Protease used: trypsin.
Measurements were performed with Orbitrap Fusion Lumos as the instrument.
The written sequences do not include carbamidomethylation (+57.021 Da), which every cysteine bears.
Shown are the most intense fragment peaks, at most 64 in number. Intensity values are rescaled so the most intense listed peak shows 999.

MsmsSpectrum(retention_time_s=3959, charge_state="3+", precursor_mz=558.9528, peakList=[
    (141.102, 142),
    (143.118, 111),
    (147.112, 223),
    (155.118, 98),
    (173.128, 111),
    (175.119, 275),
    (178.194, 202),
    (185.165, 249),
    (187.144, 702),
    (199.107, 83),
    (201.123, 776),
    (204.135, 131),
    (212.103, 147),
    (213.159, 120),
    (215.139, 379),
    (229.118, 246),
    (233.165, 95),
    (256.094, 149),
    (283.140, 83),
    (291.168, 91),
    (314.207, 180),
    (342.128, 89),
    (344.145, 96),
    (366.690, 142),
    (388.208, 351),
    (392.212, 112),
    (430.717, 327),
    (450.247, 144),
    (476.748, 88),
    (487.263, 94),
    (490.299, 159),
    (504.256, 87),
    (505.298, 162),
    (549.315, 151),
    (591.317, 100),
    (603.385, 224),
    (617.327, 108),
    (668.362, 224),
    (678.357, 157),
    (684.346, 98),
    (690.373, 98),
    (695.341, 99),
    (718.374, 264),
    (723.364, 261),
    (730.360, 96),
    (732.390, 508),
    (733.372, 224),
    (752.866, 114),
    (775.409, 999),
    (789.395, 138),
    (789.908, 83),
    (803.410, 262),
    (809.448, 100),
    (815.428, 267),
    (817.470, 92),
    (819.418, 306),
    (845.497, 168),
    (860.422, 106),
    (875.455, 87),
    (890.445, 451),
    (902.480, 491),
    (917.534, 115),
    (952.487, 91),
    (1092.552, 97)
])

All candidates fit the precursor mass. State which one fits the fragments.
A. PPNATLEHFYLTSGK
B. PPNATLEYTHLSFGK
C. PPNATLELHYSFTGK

Which one? A, PPNATLEHFYLTSGK.

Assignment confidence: 0.95
What each peak is: 147.112 y1, 204.135 y2, 291.168 y3, 392.212 y4, 505.298 y5, 668.362 y6, 815.428 y7, 952.487 y8, 476.748 y8++, 789.395 y14++, 723.364 b7, 860.422 b8, 430.717 b8++, 504.256 b9++, 684.346 b12-NH3++